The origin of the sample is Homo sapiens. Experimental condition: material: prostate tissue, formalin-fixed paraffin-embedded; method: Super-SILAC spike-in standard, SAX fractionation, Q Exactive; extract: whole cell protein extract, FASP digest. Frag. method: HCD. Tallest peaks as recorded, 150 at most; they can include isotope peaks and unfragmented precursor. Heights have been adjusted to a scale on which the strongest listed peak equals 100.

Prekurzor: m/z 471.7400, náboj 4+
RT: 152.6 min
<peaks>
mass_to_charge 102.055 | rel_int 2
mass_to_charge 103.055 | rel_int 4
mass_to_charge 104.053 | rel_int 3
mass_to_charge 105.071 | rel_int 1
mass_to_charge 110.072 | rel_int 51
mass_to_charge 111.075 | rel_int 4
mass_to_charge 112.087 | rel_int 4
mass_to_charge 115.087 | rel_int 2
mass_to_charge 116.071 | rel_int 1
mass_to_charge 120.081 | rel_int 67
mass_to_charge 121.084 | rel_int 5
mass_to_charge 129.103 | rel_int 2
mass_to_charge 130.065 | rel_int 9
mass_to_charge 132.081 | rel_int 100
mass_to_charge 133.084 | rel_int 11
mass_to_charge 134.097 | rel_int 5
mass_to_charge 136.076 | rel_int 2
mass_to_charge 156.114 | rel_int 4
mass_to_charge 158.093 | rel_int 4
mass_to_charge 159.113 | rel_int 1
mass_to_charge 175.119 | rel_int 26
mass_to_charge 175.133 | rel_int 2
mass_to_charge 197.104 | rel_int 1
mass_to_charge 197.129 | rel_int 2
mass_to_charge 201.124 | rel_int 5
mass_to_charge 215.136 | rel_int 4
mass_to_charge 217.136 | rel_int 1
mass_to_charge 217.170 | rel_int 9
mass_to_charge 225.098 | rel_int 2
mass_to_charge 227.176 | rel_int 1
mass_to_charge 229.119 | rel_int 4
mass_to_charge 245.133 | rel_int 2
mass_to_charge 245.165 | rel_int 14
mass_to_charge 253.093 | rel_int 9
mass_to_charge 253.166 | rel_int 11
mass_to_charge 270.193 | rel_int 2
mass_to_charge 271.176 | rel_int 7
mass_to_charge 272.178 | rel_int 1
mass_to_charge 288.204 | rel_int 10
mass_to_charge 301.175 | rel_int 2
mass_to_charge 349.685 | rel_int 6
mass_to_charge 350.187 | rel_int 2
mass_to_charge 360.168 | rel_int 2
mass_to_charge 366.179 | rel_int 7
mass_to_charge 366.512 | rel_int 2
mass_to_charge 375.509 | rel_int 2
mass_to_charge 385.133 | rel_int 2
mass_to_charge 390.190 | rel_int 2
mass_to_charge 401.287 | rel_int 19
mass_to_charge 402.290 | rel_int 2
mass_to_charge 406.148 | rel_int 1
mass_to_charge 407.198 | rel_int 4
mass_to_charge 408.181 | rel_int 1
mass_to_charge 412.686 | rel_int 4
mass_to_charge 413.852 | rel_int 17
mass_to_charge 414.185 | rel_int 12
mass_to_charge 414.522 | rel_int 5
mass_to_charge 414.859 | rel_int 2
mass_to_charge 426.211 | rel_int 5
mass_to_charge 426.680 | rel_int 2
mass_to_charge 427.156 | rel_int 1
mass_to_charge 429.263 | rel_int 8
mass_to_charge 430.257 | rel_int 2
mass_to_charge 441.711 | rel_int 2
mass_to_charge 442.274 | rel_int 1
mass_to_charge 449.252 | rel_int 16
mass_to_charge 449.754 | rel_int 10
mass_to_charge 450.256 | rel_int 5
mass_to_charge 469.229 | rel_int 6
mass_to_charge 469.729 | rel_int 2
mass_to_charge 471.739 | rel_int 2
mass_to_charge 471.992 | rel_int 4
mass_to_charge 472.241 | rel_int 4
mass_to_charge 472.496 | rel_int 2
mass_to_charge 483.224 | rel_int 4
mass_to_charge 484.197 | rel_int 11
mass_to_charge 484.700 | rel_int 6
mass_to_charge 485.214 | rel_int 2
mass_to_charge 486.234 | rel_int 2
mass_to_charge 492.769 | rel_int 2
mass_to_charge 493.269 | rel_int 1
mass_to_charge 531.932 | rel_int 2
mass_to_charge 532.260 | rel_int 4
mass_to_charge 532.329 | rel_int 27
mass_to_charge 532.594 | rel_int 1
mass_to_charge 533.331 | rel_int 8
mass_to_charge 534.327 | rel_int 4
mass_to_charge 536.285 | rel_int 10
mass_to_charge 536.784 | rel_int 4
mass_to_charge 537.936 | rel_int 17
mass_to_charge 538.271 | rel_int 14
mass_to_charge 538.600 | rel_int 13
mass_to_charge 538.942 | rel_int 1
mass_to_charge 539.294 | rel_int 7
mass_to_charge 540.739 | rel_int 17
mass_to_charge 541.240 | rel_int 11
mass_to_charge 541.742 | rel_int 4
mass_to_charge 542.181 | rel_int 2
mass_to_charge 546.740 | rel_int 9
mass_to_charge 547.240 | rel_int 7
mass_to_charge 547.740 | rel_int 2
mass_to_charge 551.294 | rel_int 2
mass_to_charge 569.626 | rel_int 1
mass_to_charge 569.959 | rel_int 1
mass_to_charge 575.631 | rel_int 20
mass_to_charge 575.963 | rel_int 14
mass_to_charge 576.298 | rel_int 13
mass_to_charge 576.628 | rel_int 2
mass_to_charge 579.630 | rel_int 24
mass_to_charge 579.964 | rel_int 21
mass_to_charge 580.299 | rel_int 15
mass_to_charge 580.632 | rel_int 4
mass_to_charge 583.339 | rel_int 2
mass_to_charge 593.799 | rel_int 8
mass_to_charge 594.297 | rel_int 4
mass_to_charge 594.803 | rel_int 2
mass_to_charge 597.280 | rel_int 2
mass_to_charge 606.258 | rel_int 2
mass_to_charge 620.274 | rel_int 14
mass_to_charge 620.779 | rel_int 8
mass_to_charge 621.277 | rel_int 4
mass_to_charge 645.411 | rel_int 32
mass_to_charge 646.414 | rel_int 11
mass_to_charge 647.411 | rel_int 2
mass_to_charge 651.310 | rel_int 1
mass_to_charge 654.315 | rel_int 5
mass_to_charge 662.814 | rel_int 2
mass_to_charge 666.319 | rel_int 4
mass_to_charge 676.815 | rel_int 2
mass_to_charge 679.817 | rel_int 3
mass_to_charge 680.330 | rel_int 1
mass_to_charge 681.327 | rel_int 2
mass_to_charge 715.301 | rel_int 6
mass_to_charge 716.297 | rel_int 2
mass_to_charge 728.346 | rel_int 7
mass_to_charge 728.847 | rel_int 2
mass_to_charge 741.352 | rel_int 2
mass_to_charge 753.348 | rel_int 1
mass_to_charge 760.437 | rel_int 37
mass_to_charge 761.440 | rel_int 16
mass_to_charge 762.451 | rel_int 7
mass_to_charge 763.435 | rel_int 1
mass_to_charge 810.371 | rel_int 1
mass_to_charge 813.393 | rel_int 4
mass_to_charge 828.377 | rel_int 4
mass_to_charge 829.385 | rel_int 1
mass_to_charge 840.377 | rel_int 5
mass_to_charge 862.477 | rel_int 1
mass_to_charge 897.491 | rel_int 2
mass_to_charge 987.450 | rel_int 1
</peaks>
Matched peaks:
175.119  y(1) +R
288.204  y(2) +L
401.287  y(3) +L
532.329  y(4) +M
645.411  y(5) +L
760.437  y(6) +D
897.491  y(7) +H
449.252  y(7)^2+
492.769  y(8)^2+ +S
536.285  y(9)^2+ +S
593.799  y(10)^2+ +D
201.124  b(2) +SL
407.198  b(7)^2+
987.450  b(9) +SS
375.509  b(10)^3+ +H
620.274  b(11)^2+ +D
413.852  b(11)^3+
676.815  b(12)^2+ +L
158.093  y(1)-17
270.193  y(2)-18
271.176  y(2)-17
551.294  b(5)-18
680.330  b(6)-18
681.327  b(6)-17
485.214  b(9)-18^2+
471.739  precursor^4+
366.179  internal-HDL
427.156  internal-DSSH
102.055  imm. E
104.053  imm. M
110.072  imm. H
112.087  imm. R-17
111.075  imm. H M+1
272.178  y(2)-17 M+1
402.290  y(3) M+1
414.185  b(11)^3+ M+1
414.522  b(11)^3+ M+2
414.859  b(11)^3+ M+3
449.754  y(7)^2+ M+1
450.256  y(7)^2+ M+2
493.269  y(8)^2+ M+1
533.331  y(4) M+1
536.784  y(9)^2+ M+1
594.297  y(10)^2+ M+1
594.803  y(10)^2+ M+2
620.779  b(11)^2+ M+1
621.277  b(11)^2+ M+2
646.414  y(5) M+1
647.411  y(5) M+2
761.440  y(6) M+1
Interpretation: SLRPDEDSSHDLMLLR - very high
Bond coverage: 11 of 15
From protein: Kallikrein-2 (KLK2, P20151)
Location: 110-125
Organism: Homo sapiens